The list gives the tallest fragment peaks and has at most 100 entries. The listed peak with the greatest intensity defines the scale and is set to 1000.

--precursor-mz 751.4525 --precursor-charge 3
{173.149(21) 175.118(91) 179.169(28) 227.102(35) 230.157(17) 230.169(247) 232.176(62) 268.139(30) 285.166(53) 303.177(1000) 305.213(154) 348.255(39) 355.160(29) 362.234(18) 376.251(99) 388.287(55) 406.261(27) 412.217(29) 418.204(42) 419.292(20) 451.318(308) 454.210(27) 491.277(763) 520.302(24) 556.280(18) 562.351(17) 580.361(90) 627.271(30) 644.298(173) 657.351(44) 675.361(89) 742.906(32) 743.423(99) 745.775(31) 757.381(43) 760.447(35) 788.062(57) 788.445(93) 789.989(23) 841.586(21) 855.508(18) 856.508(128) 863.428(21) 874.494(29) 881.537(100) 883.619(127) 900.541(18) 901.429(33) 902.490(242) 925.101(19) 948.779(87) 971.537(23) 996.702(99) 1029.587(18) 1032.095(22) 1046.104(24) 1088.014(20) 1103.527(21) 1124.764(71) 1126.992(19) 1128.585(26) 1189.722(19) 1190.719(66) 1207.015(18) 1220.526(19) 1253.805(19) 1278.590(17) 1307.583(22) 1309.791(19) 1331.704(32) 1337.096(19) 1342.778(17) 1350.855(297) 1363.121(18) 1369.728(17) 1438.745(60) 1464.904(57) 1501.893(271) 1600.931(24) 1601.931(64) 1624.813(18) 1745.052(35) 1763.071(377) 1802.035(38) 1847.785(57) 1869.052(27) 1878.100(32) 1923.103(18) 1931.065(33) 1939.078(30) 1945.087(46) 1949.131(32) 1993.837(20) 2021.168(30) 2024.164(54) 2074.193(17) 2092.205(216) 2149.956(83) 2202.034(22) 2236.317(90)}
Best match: (tmtpro)-ADPSLNPEQLK(tmtpro)K(tmtpro) (99%)
Monoisotopic mass: 2251.3358 Da
Error: -0.0 ppm
Share of listed intensity explained: 38%
Bond coverage: 10 of 11
What each peak is: 451.318: y1; 883.619: y2; 996.702: y3; 1124.764: y4; 1253.805: y5; 1350.855: y6; 1464.904: y7; 881.537: y10^2+; 376.251: b1; 491.277: b2; 675.361: b4; 788.445: b5; 902.490: b6; 1128.585: b8; 1369.728: b10; 1802.035: b11; 1745.052: y10-NH3; 657.351: b4-H2O; 348.255: a1; 760.447: a5; 874.494: a6; 745.775: prec-NH3^3+; 355.160: internal-PEQ; 412.217: internal-PSLN; 900.541: internal-PEQLK(tmtpro); 305.213: tag ion

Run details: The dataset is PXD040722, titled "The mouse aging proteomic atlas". The sample is from Mus musculus. The sample: strain: C57BL/6J; genotype: wild type; mixed in run: ages 6, 15, 24 and 30 months. The enzyme used for digestion was trypsin. Data were collected on Orbitrap Fusion Lumos.